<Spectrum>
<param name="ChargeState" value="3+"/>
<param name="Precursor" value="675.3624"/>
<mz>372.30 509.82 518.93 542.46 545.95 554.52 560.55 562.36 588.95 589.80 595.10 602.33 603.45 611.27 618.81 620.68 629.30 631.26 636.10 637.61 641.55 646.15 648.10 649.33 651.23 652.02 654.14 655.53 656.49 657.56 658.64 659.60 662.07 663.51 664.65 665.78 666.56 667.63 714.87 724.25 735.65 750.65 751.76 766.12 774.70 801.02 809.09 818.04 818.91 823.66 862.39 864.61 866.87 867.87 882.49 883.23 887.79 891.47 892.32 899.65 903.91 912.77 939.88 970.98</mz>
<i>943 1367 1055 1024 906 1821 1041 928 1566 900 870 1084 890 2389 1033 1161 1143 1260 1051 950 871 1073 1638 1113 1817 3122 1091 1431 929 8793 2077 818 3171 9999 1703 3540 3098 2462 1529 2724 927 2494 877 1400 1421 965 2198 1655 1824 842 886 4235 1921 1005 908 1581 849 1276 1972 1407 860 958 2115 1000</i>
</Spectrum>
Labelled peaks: y5 at 663.51, y10²⁺ at 518.93, y11²⁺ +A at 554.52, y14²⁺ +ILL at 724.25, y15²⁺ +T at 774.70, y16²⁺ +S at 818.04, y17²⁺ +F at 891.47, b16²⁺ at 818.91, y5 isotope at 664.65
Proposed peptide: ELFSTILLAGGTASM[Oxidation]QQLK [0.99]
Molecular formula: C89H150N22O29S
Intensity explained: 21%
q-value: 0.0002
Observed mass: 2023.065 Da

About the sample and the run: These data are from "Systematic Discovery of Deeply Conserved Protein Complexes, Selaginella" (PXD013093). Biological source: Selaginella moellendorffii. Conditions of this sample: run type: fraction series; material: green tissue; extract: native protein extract, size exclusion chromatography; fraction: SEC fraction 06. Digestion enzyme: trypsin. Instrument used: Orbitrap Fusion Lumos. Fragments were measured at unit resolution, so match them within 0.5 m/z.